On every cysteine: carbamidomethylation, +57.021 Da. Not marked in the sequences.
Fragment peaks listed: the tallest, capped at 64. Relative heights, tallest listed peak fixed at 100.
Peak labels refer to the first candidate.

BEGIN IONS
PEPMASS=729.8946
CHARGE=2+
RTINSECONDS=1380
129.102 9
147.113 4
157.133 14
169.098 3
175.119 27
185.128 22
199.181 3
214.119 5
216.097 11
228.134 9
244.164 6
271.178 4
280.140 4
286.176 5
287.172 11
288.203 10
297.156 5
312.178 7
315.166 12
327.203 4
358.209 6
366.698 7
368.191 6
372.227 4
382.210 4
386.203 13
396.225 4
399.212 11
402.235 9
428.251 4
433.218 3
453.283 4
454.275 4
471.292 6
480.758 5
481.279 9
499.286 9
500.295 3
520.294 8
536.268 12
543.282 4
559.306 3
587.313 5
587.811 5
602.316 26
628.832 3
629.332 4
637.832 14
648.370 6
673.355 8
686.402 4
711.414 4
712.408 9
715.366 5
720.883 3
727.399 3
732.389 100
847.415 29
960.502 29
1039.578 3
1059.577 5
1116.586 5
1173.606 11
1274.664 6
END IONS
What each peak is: y1 (175.119); y2 (312.178); y3 (399.212); y4 (536.268); y6 (732.389); y7 (847.415); y8 (960.502); y8++ (480.758); y9 (1059.577); y10 (1116.586); y11 (1173.606); y11++ (587.313); y12 (1274.664); y12++ (637.832); y13++ (673.355); b2 (185.128); b3 (286.176); b6 (499.286); b8 (727.399); y6-NH3 (715.366); y12-H2O++ (628.832); b5-H2O (382.210); b6-H2O (481.279); a2 (157.133); a6 (471.292); precursor-H2O++ (720.883); int(GGV) (214.119); int(TGG) (216.097); int(TGGV) (315.166); int(GGVI) (327.203); y11++ M+1 (587.811); y12-H2O++ M+1 (629.332)
Suggested sequence: IATGGVIDPVHSHR
Estimated probability: 99%
Modifications: none
Molecular formula: C63H103N21O19
Precursor error: +0.5 ppm

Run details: The sample material stems from Homo sapiens. Cells lysed in 8 M urea with iodoacetamide, sequential Lys-C/trypsin in-solution digestion, C18 Sep-Pak cleanup, 24 reversed-phase peptide fractions, LC-MS/MS on Q Exactive, Mascot search against Swiss-Prot. Conditions of this sample: run type: fraction series; strain: MHCC97H; material: cells; health: hepatocellular carcinoma; method: Q Exactive, data-dependent LC-MS/MS. For these spectra the fragmentation method was HCD.